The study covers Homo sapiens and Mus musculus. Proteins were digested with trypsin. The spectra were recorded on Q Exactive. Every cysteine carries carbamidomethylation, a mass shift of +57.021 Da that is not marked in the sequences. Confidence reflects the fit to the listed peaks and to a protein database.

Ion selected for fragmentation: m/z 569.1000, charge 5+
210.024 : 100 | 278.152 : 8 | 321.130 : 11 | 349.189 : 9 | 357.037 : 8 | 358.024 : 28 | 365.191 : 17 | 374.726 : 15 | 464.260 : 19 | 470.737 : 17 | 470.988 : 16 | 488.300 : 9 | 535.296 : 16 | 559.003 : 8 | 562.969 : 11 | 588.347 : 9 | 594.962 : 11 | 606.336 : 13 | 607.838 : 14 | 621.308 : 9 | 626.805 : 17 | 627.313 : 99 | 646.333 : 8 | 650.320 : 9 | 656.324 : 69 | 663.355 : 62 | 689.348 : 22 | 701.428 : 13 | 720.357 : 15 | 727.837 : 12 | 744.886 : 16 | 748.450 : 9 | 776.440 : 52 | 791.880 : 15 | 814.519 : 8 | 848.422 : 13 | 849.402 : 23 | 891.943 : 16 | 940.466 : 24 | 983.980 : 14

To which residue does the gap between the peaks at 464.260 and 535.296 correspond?
With a residue mass of 71.037, alanine (A) matches the gap of 71.036.

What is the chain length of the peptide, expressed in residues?
A total of 27 residues.

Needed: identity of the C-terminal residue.
Lysine, symbol K.

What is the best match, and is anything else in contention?
1. LNHVAAGLVSPSLKSDTSSKEIEEAMK | 99%

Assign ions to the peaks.
278.15 y2, 349.19 y3, 365.19 b3, 464.26 b4, 535.30 b5, 594.96 y16 3+, 606.34 b6, 626.81 y11 2+, 627.31 y17 3+, 646.33 b7-NH3, 656.32 y18 3+, 663.36 b7, 689.35 y19 3+, 720.36 y6, 727.84 y13 2+, 776.44 b8, 791.88 y14 2+, 848.42 y15 2+, 849.40 y7, 891.94 y16 2+, 940.47 y17 2+, 983.98 y18 2+

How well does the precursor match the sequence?
The deviation from the calculated m/z of 569.0991 is +1.6 ppm.

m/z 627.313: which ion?
The ion y17 3+ accounts for m/z 627.313: the last 17 residues (PSLKSDTSSKEIEEAMK), charge 3+.

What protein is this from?
Serine/arginine-rich splicing factor 11 (SRSF11, Q05519, Homo sapiens), residues 198 to 224; number of other genes with the same peptide: 1.

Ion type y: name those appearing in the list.
y2, y3, y6, y7, y11, y13, y14, y15, y16, y17, y18 and y19.